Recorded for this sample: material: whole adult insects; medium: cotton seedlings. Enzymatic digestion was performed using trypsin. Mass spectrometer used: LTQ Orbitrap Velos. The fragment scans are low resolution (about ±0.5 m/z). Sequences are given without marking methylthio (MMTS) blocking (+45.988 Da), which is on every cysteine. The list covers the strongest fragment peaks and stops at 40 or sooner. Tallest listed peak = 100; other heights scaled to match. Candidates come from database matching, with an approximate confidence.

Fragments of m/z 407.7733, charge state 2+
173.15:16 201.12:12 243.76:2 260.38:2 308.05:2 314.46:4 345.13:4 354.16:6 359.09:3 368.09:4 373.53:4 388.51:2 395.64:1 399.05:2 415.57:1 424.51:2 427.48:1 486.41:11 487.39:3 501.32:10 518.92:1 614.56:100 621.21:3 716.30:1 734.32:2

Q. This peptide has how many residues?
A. Residue count: 7.

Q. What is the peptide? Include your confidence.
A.
  SIILQLK, probability 95%

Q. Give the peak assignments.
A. 173.15 [a2], 201.12 [b2], 260.38 [y2], 314.46 [b3], 427.48 [b4], 501.32 [y4], 614.56 [y5]

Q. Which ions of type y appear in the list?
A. y2, y4 and y5.